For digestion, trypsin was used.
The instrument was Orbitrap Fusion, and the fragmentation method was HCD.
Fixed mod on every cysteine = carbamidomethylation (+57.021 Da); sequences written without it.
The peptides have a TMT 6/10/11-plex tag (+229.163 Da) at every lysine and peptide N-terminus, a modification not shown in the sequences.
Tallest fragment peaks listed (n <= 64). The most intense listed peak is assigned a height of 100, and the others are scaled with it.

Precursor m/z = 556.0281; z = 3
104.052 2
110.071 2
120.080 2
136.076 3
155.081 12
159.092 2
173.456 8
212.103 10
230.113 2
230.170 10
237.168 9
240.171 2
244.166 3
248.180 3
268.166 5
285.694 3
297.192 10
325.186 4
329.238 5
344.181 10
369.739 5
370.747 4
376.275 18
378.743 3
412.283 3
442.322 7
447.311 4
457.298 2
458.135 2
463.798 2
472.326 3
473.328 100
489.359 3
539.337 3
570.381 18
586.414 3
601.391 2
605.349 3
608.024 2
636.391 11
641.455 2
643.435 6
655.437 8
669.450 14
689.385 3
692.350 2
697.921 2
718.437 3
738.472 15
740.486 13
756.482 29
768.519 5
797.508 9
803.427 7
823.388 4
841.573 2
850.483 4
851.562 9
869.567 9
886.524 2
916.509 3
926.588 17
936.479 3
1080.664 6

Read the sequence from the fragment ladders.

Precursor neutral mass is 1665.062 Da (m/z 556.0281, charge state 3+).

y ions read from the C-terminal end; the starting point is water plus a proton (19.018):
y1 376.275: +357.257 = K(+229.16)
y2 473.328: +97.053 = P
y3 586.414: +113.086 = L/I
y4 643.435: +57.021 = G
y5 740.486: +97.051 = P
y6 797.508: +57.022 = G
Gap between the last y ion and the whole peptide (MH+): 868.56 = an unassigned stretch

b ions, from the N-terminus, starting at a proton (1.007):
b1 329.238: +328.231 = V with the terminal +229.16
b2 442.322: +113.084 = L/I
b3 570.381: +128.059 = Q
b4 669.450: +99.069 = V
b5 756.482: +87.032 = S
b6 869.567: +113.085 = L/I
b7 926.588: +57.021 = G
b9 1080.664: +154.076 = maybe G + P; order not shown
Last b ion to MH+ minus water: 567.40 = an unassigned stretch

matched_peptide = VLQVSIGPGLPK; calculated_mass = 1665.059 Da. Note that the steps do not separate L from I.

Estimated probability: 0.99
Fragment ions:
y_1	376.275
y_2	473.328
y_2(2+)	237.168
y_3	586.414
y_4	643.435
y_5	740.486
y_5(2+)	370.747
y_6	797.508
b_1	329.238
b_2	442.322
b_3	570.381
b_4	669.450
b_5	756.482
b_6	869.567
b_7	926.588
b_9	1080.664
b_5-H2O	738.472
b_6-H2O	851.562
a_4	641.455
a_6	841.573
int(GP)	155.081
int(GPG)	212.103
int(IGP)	268.166
int(IGPG)	325.186
tag ion	230.170